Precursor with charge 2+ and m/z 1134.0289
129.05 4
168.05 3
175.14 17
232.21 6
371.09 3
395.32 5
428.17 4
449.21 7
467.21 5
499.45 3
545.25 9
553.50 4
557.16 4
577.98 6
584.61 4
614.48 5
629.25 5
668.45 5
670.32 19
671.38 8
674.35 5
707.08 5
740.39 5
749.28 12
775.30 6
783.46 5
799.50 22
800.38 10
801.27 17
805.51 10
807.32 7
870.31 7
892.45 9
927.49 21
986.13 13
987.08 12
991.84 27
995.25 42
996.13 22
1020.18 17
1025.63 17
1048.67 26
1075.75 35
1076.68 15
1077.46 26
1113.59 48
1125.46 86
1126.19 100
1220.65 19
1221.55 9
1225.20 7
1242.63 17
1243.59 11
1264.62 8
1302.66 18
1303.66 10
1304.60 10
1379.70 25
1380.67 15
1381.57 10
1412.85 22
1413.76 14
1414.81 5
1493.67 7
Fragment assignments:
175.14: y1
232.21: y2
395.32: y3
467.21: b6-17
577.98: b11^2+
629.25: b7-18
670.32: y6
671.38: y6 isotope
775.30: b8
799.50: y7
800.38: y7 isotope
892.45: y14^2+
927.49: y8
991.84: y16^2+
1020.18: y17^2+
1025.63: b10
1048.67: y18^2+
1113.59: y9
1125.46: parent-18^2+
1242.63: y10
1243.59: y10 isotope
1379.70: y11
1380.67: y11 isotope
Match: NGGGPTYQLHEWKESTSYGR
Reliability: very high
Modified residues: none
Calculated monoisotopic mass: 2266.0403 Da
Bonds covered: 14 of 19
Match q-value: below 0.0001
Protein match: Pleckstrin homology domain-containing family A member 6 (Plekha6, Q7TQG1)
Position in protein: 398-417
Precursor neutral mass: 2266.043 Da
Residues whose order the peaks leave open: N1-G2, P5-T6, Y7-Q8, S15-S17

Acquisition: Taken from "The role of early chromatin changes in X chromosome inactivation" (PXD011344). Taxonomy: Mus musculus. The sample: strain: TX1072 female embryonic stem cell line or derived clone; material: embryonic stem cell nuclear extract; extract: anti-FLAG immunoprecipitation, on-bead digest. Protease: trypsin. Setup: Orbitrap Fusion, HCD. Fragments were measured at unit resolution, so match them within 0.5 m/z.